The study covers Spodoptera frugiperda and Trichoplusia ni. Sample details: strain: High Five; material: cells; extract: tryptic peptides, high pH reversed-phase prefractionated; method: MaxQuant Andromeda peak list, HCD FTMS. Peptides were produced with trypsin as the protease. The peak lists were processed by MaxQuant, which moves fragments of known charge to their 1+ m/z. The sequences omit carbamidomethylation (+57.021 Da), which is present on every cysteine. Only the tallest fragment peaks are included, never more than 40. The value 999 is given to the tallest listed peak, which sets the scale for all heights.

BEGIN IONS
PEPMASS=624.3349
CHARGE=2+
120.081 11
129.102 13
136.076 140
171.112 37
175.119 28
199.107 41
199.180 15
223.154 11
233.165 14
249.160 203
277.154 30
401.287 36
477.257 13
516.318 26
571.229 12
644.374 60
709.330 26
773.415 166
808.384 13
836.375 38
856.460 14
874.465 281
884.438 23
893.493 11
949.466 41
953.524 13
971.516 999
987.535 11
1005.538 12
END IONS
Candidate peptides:
1. YLPTEQDILR (99%)
Mods: none; Molecular formula: C56H90N14O18; Mass error: -0.4 ppm; Matched intensity: 89%; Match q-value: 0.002; Measured neutral mass: 1246.655 Da; Cleavage: one end was not made by the enzyme; Residues whose order the peaks leave open: Y1-L2
Peak labels: 136.08 imm. Y, 171.11 int(PT-CO), 175.12 y1, 199.11 int(PT), 249.16 a2, 277.15 b2, 401.29 y3, 477.26 y8-H2O++, 516.32 y4, 644.37 y5, 773.42 y6, 856.46 y7-H2O, 874.47 y7, 971.52 y8